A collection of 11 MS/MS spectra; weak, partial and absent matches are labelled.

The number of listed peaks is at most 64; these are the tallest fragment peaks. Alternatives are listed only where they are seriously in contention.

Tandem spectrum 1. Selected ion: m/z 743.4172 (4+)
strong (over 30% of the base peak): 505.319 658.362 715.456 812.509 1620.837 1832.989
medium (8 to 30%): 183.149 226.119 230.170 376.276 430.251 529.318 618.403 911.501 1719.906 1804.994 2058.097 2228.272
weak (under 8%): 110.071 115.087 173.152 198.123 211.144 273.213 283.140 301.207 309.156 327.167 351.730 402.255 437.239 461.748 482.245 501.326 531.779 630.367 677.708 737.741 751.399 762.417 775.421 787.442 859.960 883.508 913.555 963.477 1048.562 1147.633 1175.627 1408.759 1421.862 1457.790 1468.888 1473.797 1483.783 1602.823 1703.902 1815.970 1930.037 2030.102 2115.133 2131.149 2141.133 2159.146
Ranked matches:
1. (+229.16)-AEVEPGVHFGRPDVLPQTPPLEK(+229.16) (99%)
PTMs: a TMT 6/10/11-plex tag on the N-terminus and a TMT 6/10/11-plex tag on K23; Taxon: Canis lupus
Matched peaks:
y1 376.276
y2 505.319
y3 618.403
y4 715.456
y5 812.509
y6 913.555
b1 301.207
b2 430.251
b3 529.318
b4 658.362
b7 911.501
b8 1048.562
b11 1408.759
b13 1620.837
b14 1719.906
b15 1832.989
b16 1930.037
b17 2058.097
b18 2159.146
b13-H2O 1602.823
b15-NH3 1815.970
b18-H2O 2141.133
a1 273.213
a2 402.255
a3 501.326
a4 630.367
a7 883.508
a15 1804.994
a17 2030.102
a18 2131.149
int LP-CO 183.149
int PQ-CO 198.123
int LP 211.144
int PQ 226.119
int PQT-H2O 309.156
int PQT 327.167
int PPLE 437.239
imm H 110.071
cleaved tag 230.170

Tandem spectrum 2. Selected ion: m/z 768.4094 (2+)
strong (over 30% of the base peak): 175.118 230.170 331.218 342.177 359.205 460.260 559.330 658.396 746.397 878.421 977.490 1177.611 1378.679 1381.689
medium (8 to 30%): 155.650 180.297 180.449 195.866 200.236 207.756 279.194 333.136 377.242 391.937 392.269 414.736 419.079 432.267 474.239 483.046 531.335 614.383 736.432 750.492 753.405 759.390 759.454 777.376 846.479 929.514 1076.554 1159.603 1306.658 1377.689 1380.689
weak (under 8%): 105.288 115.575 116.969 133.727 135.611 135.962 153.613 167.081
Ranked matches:
1. (+229.16)-ETVVTSTTEPSR (80%)
2. (+229.16)-TEVVTSTTEPSR (15%)
The order of two neighbouring residues is in doubt.
Matched peaks for the leading candidate:
y1 175.118
y3 359.205
y7 777.376
y8 878.421
y9 977.490
y10 1076.554
b2 460.260
b3 559.330
b4 658.396
b5 759.454
b6 846.479
b9 1177.611
y3-NH3 342.177
b7-H2O 929.514
b9-H2O 1159.603
a1 331.218
a2 432.267
a3 531.335
parent-H2O(2+) 759.390
cleaved tag 230.170

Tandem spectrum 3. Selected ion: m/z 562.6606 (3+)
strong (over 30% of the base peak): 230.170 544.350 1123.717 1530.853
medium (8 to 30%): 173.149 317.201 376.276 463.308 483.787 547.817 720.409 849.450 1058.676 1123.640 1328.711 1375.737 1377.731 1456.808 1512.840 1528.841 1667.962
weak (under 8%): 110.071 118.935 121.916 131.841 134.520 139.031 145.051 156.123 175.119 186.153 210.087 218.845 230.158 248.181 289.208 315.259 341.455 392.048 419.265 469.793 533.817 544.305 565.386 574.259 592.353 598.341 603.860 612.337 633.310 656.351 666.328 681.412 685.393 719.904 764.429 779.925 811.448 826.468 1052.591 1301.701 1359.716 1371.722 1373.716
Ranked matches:
1. (+229.16)-SYK(+229.16)EQESK(+229.16) (90%)
PTMs: a TMT 6/10/11-plex tag on the N-terminus, a TMT 6/10/11-plex tag on K3 and a TMT 6/10/11-plex tag on K8; Taxon: Canis lupus
Matched peaks:
y1 376.276
y2 463.308
y3 592.353
y4 720.409
y5 849.450
y6(2+) 603.860
y7(2+) 685.393
b1 317.201
b3(2+) 419.265
b4(2+) 483.787
b5(2+) 547.817
b6(2+) 612.337
a1 289.208
cleaved tag 230.170

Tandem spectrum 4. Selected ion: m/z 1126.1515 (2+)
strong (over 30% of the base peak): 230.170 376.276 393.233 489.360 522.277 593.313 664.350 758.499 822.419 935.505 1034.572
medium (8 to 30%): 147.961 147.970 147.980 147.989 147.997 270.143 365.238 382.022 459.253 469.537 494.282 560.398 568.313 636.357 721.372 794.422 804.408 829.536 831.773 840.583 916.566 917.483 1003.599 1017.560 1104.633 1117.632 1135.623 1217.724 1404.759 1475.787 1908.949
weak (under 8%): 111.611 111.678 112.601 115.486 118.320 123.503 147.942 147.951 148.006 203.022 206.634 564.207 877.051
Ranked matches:
1. (+229.16)-YEAAGTLVTLSSAPTAIK(+229.16) (99%)
PTMs: a TMT 6/10/11-plex tag on the N-terminus and a TMT 6/10/11-plex tag on K18; Taxon: Canis lupus
Matched peaks:
y1 376.276
y2 489.360
y3 560.398
y5 758.499
y6 829.536
y7 916.566
y8 1003.599
y10 1217.724
b1 393.233
b2 522.277
b3 593.313
b4 664.350
b5 721.372
b6 822.419
b7 935.505
b8 1034.572
b9 1135.623
b6-H2O 804.408
b12-H2O 1404.759
b13-H2O 1475.787
a1 365.238
a2 494.282
a4 636.357
a6 794.422
parent-NH3(2+) 1117.632
int APT 270.143
cleaved tag 230.170

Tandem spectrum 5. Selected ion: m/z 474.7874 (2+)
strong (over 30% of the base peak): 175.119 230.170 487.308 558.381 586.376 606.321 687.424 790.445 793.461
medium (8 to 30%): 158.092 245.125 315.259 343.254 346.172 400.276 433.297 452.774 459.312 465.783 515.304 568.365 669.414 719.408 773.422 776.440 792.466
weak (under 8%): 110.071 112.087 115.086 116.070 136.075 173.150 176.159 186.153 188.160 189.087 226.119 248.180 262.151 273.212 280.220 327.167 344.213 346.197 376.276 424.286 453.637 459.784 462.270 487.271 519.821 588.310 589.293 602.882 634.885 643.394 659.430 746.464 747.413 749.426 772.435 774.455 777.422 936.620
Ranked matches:
1. (+229.16)-IGSVTSR (95%)
PTMs: a TMT 6/10/11-plex tag on the N-terminus; Taxon: Canis lupus
Matched peaks:
y1 175.119
y2 262.151
y4 462.270
y6 606.321
b1 343.254
b2 400.276
b3 487.308
b4 586.376
b5 687.424
b6 774.455
y1-NH3 158.092
y2-NH3 245.125
y3-NH3 346.172
y6-H2O 588.310
y6-NH3 589.293
b4-H2O 568.365
b5-H2O 669.414
a1 315.259
a3 459.312
a4 558.381
a5 659.430
a6 746.464
parent-H2O(2+) 465.783
int TS 189.087
imm R-NH3 112.087
cleaved tag 230.170

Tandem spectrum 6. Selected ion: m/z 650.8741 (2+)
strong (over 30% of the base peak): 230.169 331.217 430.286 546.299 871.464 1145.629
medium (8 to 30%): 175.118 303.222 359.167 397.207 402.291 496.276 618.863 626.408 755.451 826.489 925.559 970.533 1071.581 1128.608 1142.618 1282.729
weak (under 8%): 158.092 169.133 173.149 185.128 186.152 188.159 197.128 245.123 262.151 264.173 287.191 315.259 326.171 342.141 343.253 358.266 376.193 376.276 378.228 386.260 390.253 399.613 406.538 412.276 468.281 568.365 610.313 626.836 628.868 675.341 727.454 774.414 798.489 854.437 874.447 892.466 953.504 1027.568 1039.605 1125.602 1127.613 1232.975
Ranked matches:
1. (+229.16)-TVPVEAVNSR (99%)
PTMs: a TMT 6/10/11-plex tag on the N-terminus
Matched peaks:
y1 175.118
y2 262.151
y3 376.193
y5 546.299
y6 675.341
y7 774.414
y8 871.464
y9 970.533
b1 331.217
b2 430.286
b4 626.408
b5 755.451
b6 826.489
b7 925.559
b8 1039.605
y1-NH3 158.092
y2-NH3 245.123
y3-NH3 359.167
y8-NH3 854.437
y9-NH3 953.504
b2-H2O 412.276
a1 303.222
a2 402.291
a5 727.454
a6 798.489
int VP-CO 169.133
int VP 197.128
int PVE 326.171
int PVEA 397.207
int PVEAV 496.276
cleaved tag 230.169

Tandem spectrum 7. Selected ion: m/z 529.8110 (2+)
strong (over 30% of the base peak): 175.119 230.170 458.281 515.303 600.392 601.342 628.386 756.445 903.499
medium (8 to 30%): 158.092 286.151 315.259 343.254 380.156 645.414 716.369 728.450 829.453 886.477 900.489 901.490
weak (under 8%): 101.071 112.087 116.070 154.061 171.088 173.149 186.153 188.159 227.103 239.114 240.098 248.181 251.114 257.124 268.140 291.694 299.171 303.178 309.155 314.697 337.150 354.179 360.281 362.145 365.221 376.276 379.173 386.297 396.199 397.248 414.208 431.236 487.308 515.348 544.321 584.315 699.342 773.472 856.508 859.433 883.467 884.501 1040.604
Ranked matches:
1. (+229.16)-LDGLQQR (99%)
PTMs: a TMT 6/10/11-plex tag on the N-terminus; Taxon: Canis lupus
Matched peaks:
y1 175.119
y2 303.178
y3 431.236
y4 544.321
y5 601.342
y6 716.369
b1 343.254
b2 458.281
b3 515.303
b4 628.386
b5 756.445
b6 884.501
y1-NH3 158.092
y2-NH3 286.151
y3-NH3 414.208
y5-NH3 584.315
y6-NH3 699.342
a1 315.259
a3 487.308
a4 600.392
a5 728.450
a6 856.508
int QQ 257.124
int GLQ 299.171
imm Q 101.071
imm R-NH3 112.087
cleaved tag 230.170

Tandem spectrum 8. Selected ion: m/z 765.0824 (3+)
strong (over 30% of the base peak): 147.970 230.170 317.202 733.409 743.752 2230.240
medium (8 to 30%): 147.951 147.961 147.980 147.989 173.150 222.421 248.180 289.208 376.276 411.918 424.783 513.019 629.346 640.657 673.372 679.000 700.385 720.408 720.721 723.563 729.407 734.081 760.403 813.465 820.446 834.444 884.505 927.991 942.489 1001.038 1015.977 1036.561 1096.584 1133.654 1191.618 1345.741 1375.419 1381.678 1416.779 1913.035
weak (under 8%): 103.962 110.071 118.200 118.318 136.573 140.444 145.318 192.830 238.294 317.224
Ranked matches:
1. (+229.16)-SPTAGGLAPDM(+15.99)SDK(+229.16)DK(+229.16) (90%)
PTMs: a TMT 6/10/11-plex tag on the N-terminus, oxidation on M11, a TMT 6/10/11-plex tag on K14 and a TMT 6/10/11-plex tag on K16
Matched peaks:
y1 376.276
y3(2+) 424.783
b1 317.202
b6 700.385
b7 813.465
b8 884.505
b10 1096.584
y6-CH4SO 1133.654
y8-CH4SO 1345.741
y9-CH4SO 1416.779
y15-CH4SO 1913.035
b13-CH4SO 1381.678
a1 289.208
parent-CH4SO(3+) 743.752
cleaved tag 230.170

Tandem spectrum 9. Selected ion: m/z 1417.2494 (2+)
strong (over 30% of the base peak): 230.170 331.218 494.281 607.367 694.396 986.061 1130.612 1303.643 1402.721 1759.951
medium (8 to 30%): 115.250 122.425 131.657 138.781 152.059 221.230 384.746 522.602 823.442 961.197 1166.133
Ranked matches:
1. (+229.16)-TYLSEGPYYVK(+229.16)PISTTAVEGAE (90%)
PTMs: a TMT 6/10/11-plex tag on the N-terminus and a TMT 6/10/11-plex tag on K11
Matched peaks:
b1 331.218
b2 494.281
b3 607.367
b4 694.396
b5 823.442
b9 1303.643
b10 1402.721
cleaved tag 230.170

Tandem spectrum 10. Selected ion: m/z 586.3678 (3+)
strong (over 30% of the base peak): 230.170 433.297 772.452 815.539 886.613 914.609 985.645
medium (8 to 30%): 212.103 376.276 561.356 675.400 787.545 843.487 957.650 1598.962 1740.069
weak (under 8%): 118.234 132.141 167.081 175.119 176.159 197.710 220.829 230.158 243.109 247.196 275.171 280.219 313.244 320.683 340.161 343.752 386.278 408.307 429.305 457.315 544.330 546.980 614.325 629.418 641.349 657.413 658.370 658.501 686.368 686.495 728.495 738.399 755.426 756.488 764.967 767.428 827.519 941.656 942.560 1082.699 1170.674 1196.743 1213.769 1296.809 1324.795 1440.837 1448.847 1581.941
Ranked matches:
1. (+229.16)-K(+229.16)VEVAPNQGK(+229.16) (99%)
PTMs: a TMT 6/10/11-plex tag on the N-terminus, a TMT 6/10/11-plex tag on K1 and a TMT 6/10/11-plex tag on K10; Taxon: Canis lupus
Matched peaks:
y1 376.276
y2 433.297
y3 561.356
y4 675.400
y5 772.452
y6 843.487
y7 942.560
y9 1170.674
b2 686.495
b2(2+) 343.752
b3 815.539
b4 914.609
b5 985.645
b6 1082.699
b7 1196.743
b8 1324.795
y3-NH3 544.330
y4-NH3 658.370
y5-NH3 755.426
a2 658.501
a3 787.545
a4 886.613
a5 957.650
a8 1296.809
int PN 212.103
int NQ 243.109
int PNQ 340.161
cleaved tag 230.170

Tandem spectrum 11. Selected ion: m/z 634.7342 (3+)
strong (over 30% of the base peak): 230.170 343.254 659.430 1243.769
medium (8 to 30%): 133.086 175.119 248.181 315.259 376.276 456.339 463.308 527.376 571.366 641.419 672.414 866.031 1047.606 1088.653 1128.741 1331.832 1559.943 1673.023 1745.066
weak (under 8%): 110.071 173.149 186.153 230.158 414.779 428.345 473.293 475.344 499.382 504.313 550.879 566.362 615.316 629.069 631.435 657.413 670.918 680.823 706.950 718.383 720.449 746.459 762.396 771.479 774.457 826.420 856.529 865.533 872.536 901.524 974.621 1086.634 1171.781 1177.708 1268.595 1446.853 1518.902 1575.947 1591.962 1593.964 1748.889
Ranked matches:
1. (+229.16)-LIDTVK(+229.16)DPVSK(+229.16) (99%)
PTMs: a TMT 6/10/11-plex tag on the N-terminus, a TMT 6/10/11-plex tag on K6 and a TMT 6/10/11-plex tag on K11; Taxon: Canis lupus
Matched peaks:
y1 376.276
y2 463.308
y4 659.430
y5 774.457
y6(2+) 566.362
y8 1331.832
y9 1446.853
y10 1559.943
b1 343.254
b2 456.339
b3 571.366
b4 672.414
b5 771.479
b6 1128.741
b7 1243.769
b8(2+) 670.918
b9(2+) 720.449
y4-H2O 641.419
y8-H2O(2+) 657.413
a1 315.259
a2 428.345
int K(+229.16)D 473.293
cleaved tag 230.170

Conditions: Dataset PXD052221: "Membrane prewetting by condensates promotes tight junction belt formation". Species sampled: Canis lupus familiaris. Proteins were proteolysed with trypsin. Mass spectrometer used: Orbitrap Fusion Lumos.